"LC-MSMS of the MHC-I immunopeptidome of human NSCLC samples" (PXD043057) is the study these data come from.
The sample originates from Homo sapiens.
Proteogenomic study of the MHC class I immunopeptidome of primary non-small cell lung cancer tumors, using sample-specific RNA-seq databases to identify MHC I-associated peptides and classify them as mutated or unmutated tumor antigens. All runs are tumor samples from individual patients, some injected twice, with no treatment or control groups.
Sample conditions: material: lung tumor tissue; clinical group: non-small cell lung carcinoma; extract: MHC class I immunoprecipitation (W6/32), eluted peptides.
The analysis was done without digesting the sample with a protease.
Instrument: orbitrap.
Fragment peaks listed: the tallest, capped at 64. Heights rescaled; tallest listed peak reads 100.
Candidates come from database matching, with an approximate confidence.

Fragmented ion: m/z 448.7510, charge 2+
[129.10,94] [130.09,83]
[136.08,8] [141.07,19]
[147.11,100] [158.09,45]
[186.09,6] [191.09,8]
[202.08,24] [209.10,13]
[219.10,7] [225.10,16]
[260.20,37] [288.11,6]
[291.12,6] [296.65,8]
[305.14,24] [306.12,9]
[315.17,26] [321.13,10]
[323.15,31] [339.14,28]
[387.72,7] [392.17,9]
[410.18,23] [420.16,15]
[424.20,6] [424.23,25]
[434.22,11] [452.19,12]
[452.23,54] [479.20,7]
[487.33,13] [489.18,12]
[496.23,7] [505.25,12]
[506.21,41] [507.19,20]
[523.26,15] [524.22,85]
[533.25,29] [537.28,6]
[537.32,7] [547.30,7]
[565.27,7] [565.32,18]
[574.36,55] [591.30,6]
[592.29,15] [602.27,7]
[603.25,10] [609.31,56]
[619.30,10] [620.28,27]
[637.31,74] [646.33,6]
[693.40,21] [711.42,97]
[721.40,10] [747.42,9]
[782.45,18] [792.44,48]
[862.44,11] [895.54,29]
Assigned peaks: y(1)-H2O at 129.10 | y(1)-NH3 at 130.09 | y(1) at 147.11 | a(2) at 158.09 | b(2) at 186.09 | SN internal at 202.08 | AH internal at 209.10 | HS internal at 225.10 | y(2) at 260.20 | b(3)-H2O at 305.14 | b(3)-NH3 at 306.12 | SNI internal at 315.17 | HSN-H2O internal at 321.13 | b(3) at 323.15 | HSN internal at 339.14 | b(4)-H2O at 392.17 | b(4) at 410.18 | HSNI internal at 452.23 | y(4) at 487.33 | a(5) at 496.23 | b(5)-H2O at 506.21 | b(5)-NH3 at 507.19 | b(5) at 524.22 | y(5) at 574.36 | a(6) at 609.31 | b(6)-H2O at 619.30 | b(6)-NH3 at 620.28 | b(6) at 637.31 | y(6)-H2O at 693.40 | y(6) at 711.42 | y(7) at 782.45
Assignment: NAHSNILK
Assignment confidence: very high
Lower-ranked matches: none found
Calculated mass: 895.4876 Da
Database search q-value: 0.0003
Taxon: Homo sapiens
Order taken from the database: none